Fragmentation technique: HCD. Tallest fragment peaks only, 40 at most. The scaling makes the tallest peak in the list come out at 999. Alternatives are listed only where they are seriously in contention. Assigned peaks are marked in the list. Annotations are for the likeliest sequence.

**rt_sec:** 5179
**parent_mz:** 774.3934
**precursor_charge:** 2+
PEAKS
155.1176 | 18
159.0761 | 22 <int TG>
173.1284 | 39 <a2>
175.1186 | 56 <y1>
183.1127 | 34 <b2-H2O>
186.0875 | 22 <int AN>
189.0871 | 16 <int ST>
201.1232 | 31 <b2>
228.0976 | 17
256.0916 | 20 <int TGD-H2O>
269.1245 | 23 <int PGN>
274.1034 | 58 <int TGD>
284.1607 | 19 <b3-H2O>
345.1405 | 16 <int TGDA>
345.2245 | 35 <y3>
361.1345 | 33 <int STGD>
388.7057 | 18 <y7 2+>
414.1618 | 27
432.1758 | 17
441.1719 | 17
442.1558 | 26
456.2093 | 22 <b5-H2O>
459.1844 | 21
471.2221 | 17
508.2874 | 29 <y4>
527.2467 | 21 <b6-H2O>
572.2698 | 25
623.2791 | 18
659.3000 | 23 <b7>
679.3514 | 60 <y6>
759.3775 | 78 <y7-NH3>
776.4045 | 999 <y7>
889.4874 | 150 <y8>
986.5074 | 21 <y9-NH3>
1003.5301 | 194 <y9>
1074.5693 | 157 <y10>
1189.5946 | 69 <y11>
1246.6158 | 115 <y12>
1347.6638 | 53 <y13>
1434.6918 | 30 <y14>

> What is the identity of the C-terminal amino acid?
It is arginine (R).

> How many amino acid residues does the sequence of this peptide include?
It contains 15 residues.

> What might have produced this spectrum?
LSTGDANLPGNYGLR
Assignment confidence: confident
Alternatives: none found

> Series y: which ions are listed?
y1, y3, y4, y6, y7, y8, y9, y10, y11, y12, y13 and y14.

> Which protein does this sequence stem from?
Bile salt-activated lipase (CEL, P19835), residues 171 to 185.

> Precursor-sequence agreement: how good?
The m/z should be 774.3943 in theory, so the error is -1.1 ppm.